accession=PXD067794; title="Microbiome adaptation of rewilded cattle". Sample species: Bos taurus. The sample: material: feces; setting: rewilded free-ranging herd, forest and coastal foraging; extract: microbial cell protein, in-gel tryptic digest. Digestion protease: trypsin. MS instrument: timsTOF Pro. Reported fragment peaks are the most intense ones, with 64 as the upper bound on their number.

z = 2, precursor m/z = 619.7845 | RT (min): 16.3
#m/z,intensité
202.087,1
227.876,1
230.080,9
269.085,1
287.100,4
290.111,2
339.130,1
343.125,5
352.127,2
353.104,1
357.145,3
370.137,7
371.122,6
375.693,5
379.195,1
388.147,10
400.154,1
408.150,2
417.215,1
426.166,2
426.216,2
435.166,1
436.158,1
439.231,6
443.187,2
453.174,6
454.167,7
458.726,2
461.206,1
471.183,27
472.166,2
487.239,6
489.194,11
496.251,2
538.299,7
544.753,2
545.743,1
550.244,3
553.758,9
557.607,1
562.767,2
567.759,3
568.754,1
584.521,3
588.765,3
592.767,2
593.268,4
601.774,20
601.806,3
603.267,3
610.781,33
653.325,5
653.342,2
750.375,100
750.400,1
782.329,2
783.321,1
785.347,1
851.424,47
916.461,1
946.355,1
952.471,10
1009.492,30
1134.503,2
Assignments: y3 at 439.231 | y4 at 538.299 | y5 at 653.325 | y6 at 750.375 | y6++ at 375.693 | y7 at 851.424 | y7++ at 426.216 | y8 at 952.471 | y9 at 1009.492 | y10++ at 562.767 | b2 at 230.080 | b3 at 287.100 | b4 at 388.147 | b5 at 489.194 | y7-H2O++ at 417.215 | y9-H2O++ at 496.251 | y10-H2O++ at 553.758 | b3-H2O at 269.085 | b4-H2O at 370.137 | b4-NH3 at 371.122 | b5-H2O at 471.183 | b5-NH3 at 472.166 | b8-H2O at 782.329 | b8-NH3 at 783.321 | prec-H2O++ at 610.781
ID: NDGTTPDVYTR - 99%
Modifications: none
Formula: C51H79N15O21
Calculated mass: 1237.5575 Da
Share of listed intensity explained: 76%
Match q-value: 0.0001
Precursor neutral mass: 1237.554 Da